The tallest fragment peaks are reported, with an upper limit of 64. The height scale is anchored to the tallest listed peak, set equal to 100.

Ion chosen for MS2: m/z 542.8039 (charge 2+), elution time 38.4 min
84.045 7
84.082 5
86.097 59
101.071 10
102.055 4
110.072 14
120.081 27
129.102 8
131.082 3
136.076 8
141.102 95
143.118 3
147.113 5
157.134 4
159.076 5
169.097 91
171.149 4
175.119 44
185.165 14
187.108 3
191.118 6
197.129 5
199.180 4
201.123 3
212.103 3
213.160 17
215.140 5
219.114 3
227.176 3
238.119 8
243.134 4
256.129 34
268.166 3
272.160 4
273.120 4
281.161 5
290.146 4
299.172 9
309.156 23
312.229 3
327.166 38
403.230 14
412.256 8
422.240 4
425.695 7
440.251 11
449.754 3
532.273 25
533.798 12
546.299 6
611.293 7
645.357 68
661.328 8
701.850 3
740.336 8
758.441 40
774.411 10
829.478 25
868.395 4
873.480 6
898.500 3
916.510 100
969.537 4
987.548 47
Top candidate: PASAILEIDR
Estimated confidence: 99%
Competing matches: none
Elemental formula: C47H81N13O16
Explained intensity: 79%
Bonds covered: 9 of 9
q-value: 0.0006
Peptide ends: one end was not made by the enzyme
Assigned peaks: Imm-E-H2O (84.045) | Imm-L/I (86.097) | Imm-E (102.055) | internal AS-CO (131.082) | a2+ (141.102) | internal AS (159.076) | b2+ (169.097) | y1+ (175.119) | internal IL-CO (199.180) | internal LE-CO (215.140) | internal IL (227.176) | b3-H2O+ (238.119) | internal LE (243.134) | b3+ (256.129) | internal SAI (272.160) | y2-NH3+ (273.120) | y2+ (290.146) | a4+ (299.172) | b4-H2O+ (309.156) | b4+ (327.166) | y3+ (403.230) | a5+ (412.256) | b5-H2O+ (422.240) | b5+ (440.251) | y8-H2O++ (449.754) | y4+ (532.273) | parent-H2O++ (533.798) | y5+ (645.357) | y6+ (758.441) | y7+ (829.478) | y8-H2O+ (898.500) | y8+ (916.510) | y9-H2O+ (969.537) | y9+ (987.548)

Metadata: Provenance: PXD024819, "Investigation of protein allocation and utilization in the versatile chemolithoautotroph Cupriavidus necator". The specimen is from Cupriavidus necator H16. Bead-beating lysis in urea/TEAB, DTT reduction, chloroacetamide alkylation, Lys-C and trypsin digestion, SPE cleanup; nanoLC C18 (50 cm) 90 min gradient on Q Exactive HF, data-dependent top-8 acquisition, label-free. The sample: strain: H16 (DSM 428); genome: GCA_000009285.2; material: whole cells; setting: chemostat steady state; medium: minimal medium, ammonium limitation (fructose carbon source); dilution rate: 0.25 per hour. Digest: trypsin. Peptides were fragmented with HCD and the spectra were recorded on Q Exactive HF.